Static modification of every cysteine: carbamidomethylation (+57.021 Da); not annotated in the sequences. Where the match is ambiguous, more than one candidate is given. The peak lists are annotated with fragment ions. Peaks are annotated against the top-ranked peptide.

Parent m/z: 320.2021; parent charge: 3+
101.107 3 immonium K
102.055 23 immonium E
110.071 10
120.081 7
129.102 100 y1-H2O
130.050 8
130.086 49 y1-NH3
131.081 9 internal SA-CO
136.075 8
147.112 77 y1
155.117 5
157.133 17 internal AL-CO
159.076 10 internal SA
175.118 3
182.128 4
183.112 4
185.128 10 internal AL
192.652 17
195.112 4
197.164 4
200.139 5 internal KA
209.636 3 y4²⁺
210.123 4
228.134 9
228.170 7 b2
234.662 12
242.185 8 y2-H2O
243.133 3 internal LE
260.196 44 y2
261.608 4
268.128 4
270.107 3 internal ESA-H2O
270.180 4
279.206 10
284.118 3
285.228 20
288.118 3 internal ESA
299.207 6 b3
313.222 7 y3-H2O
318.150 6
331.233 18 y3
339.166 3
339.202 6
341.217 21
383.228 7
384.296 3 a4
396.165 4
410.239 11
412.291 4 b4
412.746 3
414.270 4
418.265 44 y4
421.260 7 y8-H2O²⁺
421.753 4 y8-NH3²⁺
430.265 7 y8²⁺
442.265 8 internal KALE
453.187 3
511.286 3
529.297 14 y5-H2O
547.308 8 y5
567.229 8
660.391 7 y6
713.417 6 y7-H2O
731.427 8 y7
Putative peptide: VKALESALK
Probability correct: 0.99
Modified residues: none; Precursor mass error: -1.5 ppm; Measured neutral mass: 957.584 Da; Order not fixed by the main ion series: none

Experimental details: Organism(s): Homo sapiens. The sample: method: strong cation exchange fractionation; extract: strong cation exchange peptide fraction; fraction: SCX fraction X. The proteins were cleaved with trypsin. The fragmentation method was HCD.